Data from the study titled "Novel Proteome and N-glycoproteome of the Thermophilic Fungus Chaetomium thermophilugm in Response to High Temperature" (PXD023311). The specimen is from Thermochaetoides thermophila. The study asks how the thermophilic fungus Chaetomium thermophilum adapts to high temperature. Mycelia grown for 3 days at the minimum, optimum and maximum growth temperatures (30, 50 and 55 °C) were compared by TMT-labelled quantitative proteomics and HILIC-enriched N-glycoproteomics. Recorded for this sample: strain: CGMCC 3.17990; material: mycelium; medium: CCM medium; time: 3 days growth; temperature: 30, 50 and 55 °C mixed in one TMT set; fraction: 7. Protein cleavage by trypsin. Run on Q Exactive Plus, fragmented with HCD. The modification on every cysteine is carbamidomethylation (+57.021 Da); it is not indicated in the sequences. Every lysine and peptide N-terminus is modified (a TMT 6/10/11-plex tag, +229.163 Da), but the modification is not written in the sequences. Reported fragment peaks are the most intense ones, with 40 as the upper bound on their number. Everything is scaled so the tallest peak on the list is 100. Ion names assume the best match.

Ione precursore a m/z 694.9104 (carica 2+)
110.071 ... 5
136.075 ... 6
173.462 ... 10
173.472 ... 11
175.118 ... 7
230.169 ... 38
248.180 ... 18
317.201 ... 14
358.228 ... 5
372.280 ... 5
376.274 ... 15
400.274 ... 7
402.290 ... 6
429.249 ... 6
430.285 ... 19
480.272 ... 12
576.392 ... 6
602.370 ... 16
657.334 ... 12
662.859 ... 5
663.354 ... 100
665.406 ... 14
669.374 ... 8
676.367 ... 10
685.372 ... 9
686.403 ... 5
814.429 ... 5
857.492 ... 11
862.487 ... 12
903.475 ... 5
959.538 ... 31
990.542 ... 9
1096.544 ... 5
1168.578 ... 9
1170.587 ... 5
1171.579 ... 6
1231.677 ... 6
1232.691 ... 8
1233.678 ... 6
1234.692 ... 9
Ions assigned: 376.274 y1 +K; 602.370 y3 +PE; 862.487 y5 +PY; 959.538 y6 +P; 480.272 y6^2; 317.201 b1 +S; 430.285 b2 +L; 402.290 a2; 686.403 parent-NH3^2; 136.075 imm(Y); 230.169 whole tag
Peptide: SLPPYPEK, confident
Formula: C60[13C]8H107N11[15N]2O17; Calculated monoisotopic mass: 1387.8117 Da; Error: -3.9 ppm; Explained intensity: 35%; Backbone bonds with an ion: 5 of 7; Protein: Inosine/uridine-preferring nucleoside hydrolase domain-containing protein (CTHT_0060110, G0SEY2); Protein positions: 249-256